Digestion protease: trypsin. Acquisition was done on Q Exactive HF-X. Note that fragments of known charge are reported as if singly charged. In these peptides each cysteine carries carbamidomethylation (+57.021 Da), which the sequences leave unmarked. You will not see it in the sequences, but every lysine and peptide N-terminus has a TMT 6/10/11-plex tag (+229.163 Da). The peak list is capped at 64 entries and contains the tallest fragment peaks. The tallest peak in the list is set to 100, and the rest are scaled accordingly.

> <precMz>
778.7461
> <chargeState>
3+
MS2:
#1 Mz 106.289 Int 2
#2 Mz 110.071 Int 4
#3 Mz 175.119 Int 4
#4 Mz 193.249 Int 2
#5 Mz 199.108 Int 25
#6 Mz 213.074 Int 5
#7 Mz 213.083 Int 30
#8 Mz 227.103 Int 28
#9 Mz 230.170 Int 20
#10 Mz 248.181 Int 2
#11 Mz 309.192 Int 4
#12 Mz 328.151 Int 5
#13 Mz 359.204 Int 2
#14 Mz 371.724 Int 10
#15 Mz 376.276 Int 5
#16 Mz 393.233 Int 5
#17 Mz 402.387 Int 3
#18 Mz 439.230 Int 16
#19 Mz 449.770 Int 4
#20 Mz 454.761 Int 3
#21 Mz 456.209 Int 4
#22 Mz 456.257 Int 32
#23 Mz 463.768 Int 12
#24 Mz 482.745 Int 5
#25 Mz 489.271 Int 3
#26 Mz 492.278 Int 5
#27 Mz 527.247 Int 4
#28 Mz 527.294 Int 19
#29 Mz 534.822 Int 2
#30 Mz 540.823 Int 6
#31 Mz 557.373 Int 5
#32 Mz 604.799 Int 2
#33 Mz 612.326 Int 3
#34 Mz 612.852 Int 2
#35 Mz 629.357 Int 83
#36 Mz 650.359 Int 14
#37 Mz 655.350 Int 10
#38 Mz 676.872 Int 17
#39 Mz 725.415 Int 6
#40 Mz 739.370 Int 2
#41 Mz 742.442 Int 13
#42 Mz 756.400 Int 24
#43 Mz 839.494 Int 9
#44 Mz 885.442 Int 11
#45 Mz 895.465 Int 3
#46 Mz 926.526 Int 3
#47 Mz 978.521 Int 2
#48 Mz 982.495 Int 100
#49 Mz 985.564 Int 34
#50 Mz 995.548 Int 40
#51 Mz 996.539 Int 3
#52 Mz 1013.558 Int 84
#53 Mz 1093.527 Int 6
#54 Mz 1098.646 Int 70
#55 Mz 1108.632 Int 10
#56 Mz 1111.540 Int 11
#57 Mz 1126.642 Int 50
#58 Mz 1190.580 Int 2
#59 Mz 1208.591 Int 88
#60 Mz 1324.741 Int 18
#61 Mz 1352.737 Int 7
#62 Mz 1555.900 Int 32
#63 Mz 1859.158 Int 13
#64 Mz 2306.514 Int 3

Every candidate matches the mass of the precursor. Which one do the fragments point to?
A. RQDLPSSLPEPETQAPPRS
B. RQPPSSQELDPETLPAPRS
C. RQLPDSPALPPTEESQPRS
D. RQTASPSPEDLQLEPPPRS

Option A. Looking at matched b and y ions, we get 20 for A, 2 for B, 4 for C and 2 for D.

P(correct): 99%
Matched peaks:
internal-PE-28: 199.108
internal-PE: 227.103
tag ion: 230.170
internal-PET: 328.151
y3: 359.204
b4^2: 371.724
y4-17: 439.230
b6-18^2: 454.761
internal-PETQ: 456.209
y4: 456.257
b6^2: 463.768
y9-18^2: 482.745
internal-PETQA: 527.247
y5: 527.294
y11^2: 604.799
b3-17: 612.326
b3: 629.357
y6: 655.350
b10^2: 676.872
b4-17: 725.415
y7-17: 739.370
b4: 742.442
y7: 756.400
b5: 839.494
y8: 885.442
b14-18^2: 895.465
b6: 926.526
y9: 982.495
a7: 985.564
b7-18: 995.548
b7-17: 996.539
b7: 1013.558
y10-18: 1093.527
a8: 1098.646
b8-18: 1108.632
y10: 1111.540
b8: 1126.642
y11-18: 1190.580
y11: 1208.591
a10: 1324.741
b10: 1352.737